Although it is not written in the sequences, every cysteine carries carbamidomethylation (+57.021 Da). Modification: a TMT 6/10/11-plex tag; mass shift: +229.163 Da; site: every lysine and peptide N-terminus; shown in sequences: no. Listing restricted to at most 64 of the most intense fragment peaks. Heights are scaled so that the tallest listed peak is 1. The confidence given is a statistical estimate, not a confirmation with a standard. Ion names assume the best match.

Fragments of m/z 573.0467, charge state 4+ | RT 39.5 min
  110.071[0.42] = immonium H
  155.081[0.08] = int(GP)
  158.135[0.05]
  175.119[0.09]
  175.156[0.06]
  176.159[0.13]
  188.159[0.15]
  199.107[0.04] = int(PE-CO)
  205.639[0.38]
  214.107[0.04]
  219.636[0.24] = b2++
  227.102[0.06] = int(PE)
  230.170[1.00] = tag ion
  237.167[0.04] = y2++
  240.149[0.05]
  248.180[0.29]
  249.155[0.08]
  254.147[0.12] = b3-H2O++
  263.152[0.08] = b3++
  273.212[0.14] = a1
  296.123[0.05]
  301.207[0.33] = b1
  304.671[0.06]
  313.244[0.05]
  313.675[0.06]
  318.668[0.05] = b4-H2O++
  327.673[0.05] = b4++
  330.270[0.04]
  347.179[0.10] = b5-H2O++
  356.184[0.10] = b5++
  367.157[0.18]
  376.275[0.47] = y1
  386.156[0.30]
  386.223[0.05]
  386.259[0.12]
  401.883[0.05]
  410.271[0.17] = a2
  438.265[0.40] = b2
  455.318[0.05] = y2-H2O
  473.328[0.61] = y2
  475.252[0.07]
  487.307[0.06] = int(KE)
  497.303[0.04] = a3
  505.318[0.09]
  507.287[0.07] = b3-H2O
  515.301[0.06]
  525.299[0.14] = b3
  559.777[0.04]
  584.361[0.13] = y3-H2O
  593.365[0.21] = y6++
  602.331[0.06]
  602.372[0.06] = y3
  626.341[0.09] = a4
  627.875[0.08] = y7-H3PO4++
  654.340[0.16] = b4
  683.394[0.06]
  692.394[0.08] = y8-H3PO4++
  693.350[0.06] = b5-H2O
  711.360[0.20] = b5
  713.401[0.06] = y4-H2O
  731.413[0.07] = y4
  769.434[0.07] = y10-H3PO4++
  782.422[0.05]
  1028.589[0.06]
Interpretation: AHSEGPES[Phospho]PKEEPK
Conf.: 99%
Molecular formula: C88[13C]12H161N21[15N]3O34P
Mass error: -3.5 ppm
Bonds covered: 10 of 13
Protein: FH2 domain-containing protein 1 (FHDC1, Q9C0D6)
Neutral mass: 2288.158 Da
Residues the ladder does not order: P6-S8, P9-K10

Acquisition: The sample is from Homo sapiens. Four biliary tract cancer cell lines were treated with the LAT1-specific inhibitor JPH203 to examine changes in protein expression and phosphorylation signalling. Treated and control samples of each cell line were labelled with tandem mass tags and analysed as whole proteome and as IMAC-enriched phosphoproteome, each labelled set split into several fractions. Recorded for this sample: strain: KKU-100; material: biliary tract cancer cells; extract: IMAC phosphopeptide enrichment. Proteolysis was carried out with trypsin. Note that the instrument was Q Exactive.